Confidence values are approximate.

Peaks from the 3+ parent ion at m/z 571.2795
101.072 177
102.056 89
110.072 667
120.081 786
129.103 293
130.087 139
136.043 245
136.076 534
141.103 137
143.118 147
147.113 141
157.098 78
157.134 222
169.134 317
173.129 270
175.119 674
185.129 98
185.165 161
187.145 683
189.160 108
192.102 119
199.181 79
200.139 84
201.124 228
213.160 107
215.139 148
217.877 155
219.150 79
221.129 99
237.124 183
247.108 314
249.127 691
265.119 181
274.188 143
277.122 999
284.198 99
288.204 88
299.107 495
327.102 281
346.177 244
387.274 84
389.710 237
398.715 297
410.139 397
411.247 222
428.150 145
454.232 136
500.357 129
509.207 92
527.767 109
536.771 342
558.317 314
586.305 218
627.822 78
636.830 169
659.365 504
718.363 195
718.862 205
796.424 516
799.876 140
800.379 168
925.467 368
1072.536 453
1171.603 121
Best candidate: IM(+31.99)YTVFEHTFHVR
Est. probability: 90%
Formula: C79H114N20O21S; Theoretical neutral mass: 1710.8188 Da; Precursor mass error: -1.2 ppm; Matched intensity: 72%; Bonds covered: 12 of 12; Taxon: Homo sapiens; Precursor neutral mass: 1710.817 Da; Order not fixed by the main ion series: none
Peak labels:
immonium E	102.056
immonium H	110.072
immonium F	120.081
immonium Y	136.076
TV-CO internal	173.129
y(1)	175.119
TV internal	201.124
YT-CO internal	237.124
YT-H2O internal	247.108
a(2)	249.127
YT internal	265.119
y(2)	274.188
b(2)	277.122
M(+31.99)Y-CO internal	299.107
M(+31.99)Y internal	327.102
y(6)-H2O(2+)	389.710
y(6)(2+)	398.715
M(+31.99)YT-H2O internal	410.139
y(3)	411.247
M(+31.99)YT internal	428.150
y(7)-H2O(2+)	454.232
y(8)-H2O(2+)	527.767
y(8)(2+)	536.771
y(4)	558.317
y(9)(2+)	586.305
y(10)-H2O(2+)	627.822
y(10)(2+)	636.830
y(5)	659.365
y(11)(2+)	718.363
y(11)(2+)+i	718.862
y(6)	796.424
y(12)(2+)	799.876
y(12)(2+)+i	800.379
y(7)	925.467
y(8)	1072.536
y(9)	1171.603

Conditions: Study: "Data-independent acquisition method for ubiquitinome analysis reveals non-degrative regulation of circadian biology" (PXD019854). This sample is of Homo sapiens origin. The study develops a data-independent acquisition workflow for antibody-enriched diGly (ubiquitin remnant) peptides and applies it to TNF signaling and the circadian ubiquitinome in human cell lines. Sample conditions: strain: U2OS; material: cells; treatment: MG132 (proteasome inhibitor); dose: 10 µM; time: 4 h; medium: DMEM with 10% fetal bovine serum; extract: diGly (K-ε-GG) antibody enrichment; fraction: pool P2. Digest: trypsin. Recorded with HCD fragmentation (instrument: Q Exactive).